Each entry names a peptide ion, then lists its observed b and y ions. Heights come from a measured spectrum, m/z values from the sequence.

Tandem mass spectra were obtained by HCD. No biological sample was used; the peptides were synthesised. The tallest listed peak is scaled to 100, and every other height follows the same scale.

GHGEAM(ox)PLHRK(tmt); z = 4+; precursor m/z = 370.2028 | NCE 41
178.130[6] y2+++
195.088[100] b2
252.109[26] b3
266.692[8] y2++
335.222[22] y3++
376.276[55] y1
381.152[24] b4
391.764[20] y4++
440.290[75] y5++
452.189[53] b5

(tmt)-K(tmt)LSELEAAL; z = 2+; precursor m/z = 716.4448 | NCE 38
132.102[5] y1
203.139[7] y2
458.797[39] b4++
515.339[27] b5++
579.860[100] b6++
587.428[4] b1
615.379[58] b7++
650.897[16] b8++
700.512[1] b2
916.587[4] b4
1029.671[2] b5
1158.714[3] b6
1229.751[1] b7

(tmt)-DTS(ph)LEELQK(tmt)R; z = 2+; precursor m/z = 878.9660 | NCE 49
175.119[68] y1
345.197[100] b1
446.245[21] b2
532.377[9] y2
660.435[4] y3
773.519[11] y4
902.562[7] y5

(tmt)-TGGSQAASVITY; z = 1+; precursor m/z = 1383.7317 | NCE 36
283.129[2] y2
331.218[14] b1
388.239[9] b2
445.261[15] b3
532.293[30] b4
660.351[79] b5
731.389[82] b6
802.426[76] b7
889.458[100] b8
988.526[24] b9
1101.610[10] b10
1202.658[2] b11

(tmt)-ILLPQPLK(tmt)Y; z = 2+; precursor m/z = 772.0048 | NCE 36
343.254[57] b1
456.338[100] b2
487.797[1] y6++
539.339[19] y2
569.422[75] b3
652.423[3] y3
666.475[2] b4
681.468[9] b8++
749.476[76] y4
794.534[15] b5
877.534[4] y5
974.587[65] y6
1004.671[2] b7
1087.671[10] y7
1200.755[8] y8

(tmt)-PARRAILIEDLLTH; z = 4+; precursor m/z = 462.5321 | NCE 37
156.077[89] y1
237.492[2] b4+++
257.124[22] y2
261.171[2] b5+++
298.866[4] b6+++
327.223[16] b1
336.561[8] b7+++
355.735[1] b4++
370.208[6] y3
374.255[4] b8+++
391.253[2] b5++
417.270[10] b9+++
447.795[4] b6++
455.612[85] b10+++
483.293[3] y4
493.307[7] b11+++
504.337[11] b7++
531.001[2] b12+++
560.879[4] b8++
625.401[7] b9++
682.914[100] b10++
727.362[2] y6
739.456[17] b11++
795.998[4] b12++

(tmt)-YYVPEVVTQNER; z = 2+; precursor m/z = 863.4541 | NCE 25
175.119[16] y1
304.162[2] y2
393.234[30] b1
418.204[2] y3
536.275[1] y9++
546.263[1] y4
556.297[37] b2
647.311[4] y5
655.365[82] b3
845.448[13] y7
881.461[10] b5
974.490[2] y8
980.529[9] b6
1071.543[100] y9
1079.597[11] b7
1170.611[18] y10
1180.645[5] b8
1308.704[2] b9
1333.675[25] y11
1422.747[2] b10
1551.789[9] b11

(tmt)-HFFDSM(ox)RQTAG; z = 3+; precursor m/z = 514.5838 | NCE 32
147.076[10] y2
184.118[3] b1++
248.124[2] y3
257.652[16] b2++
331.187[12] b3++
367.229[65] b1
388.700[40] b4++
432.216[20] b5++
514.298[100] b2
532.284[5] y5
583.784[6] b7++
647.814[13] b8++
661.366[3] b3
679.319[3] y6
698.337[21] b9++
733.856[2] b10++
766.351[9] y7
776.393[8] b4
881.378[14] y8
1028.447[2] y9

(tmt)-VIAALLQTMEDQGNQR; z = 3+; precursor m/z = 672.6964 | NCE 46
175.119[13] y1
303.178[5] y2
329.239[29] b1
417.220[2] y3
442.323[26] b2
474.242[10] y4
513.360[61] b3
584.397[100] b4
602.300[22] y5
697.481[44] b5
717.327[8] y6
810.565[6] b6
846.370[9] y7
977.411[3] y8
1078.458[3] y9

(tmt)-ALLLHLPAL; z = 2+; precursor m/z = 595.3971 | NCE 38
203.139[8] y2
300.192[55] y3
388.755[2] y7++
389.263[42] b5++
413.276[5] y4
414.291[12] b2
445.805[7] b6++
494.331[2] b7++
527.375[38] b3
529.850[2] b8++
640.460[100] b4
776.503[1] y7
777.518[39] b5
890.602[9] b6

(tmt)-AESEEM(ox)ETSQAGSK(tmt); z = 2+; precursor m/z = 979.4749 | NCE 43
301.207[83] b1
376.276[73] y1
430.250[100] b2
463.308[43] y2
517.282[50] b3
520.329[94] y3
591.366[71] y4
646.325[77] b4
719.425[22] y5
775.367[80] b5
806.457[49] y6
907.505[24] y7
922.403[3] b6
1036.547[13] y8
1051.445[2] b7

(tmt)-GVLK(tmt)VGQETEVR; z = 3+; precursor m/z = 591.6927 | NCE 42
175.119[73] y1
274.187[100] y2
287.192[24] b1
386.260[30] b2
403.230[4] y3
428.805[38] b4++
478.339[20] b5++
499.344[18] b3
504.278[16] y4
506.850[20] b6++
570.879[27] b7++
633.320[4] y5
635.400[38] b8++
637.867[4] y9++
685.924[20] b9++
694.409[9] y10++
743.943[3] y11++
750.445[26] b10++
761.379[5] y6
799.980[8] b11++
818.400[23] y7
856.602[3] b4
917.469[15] y8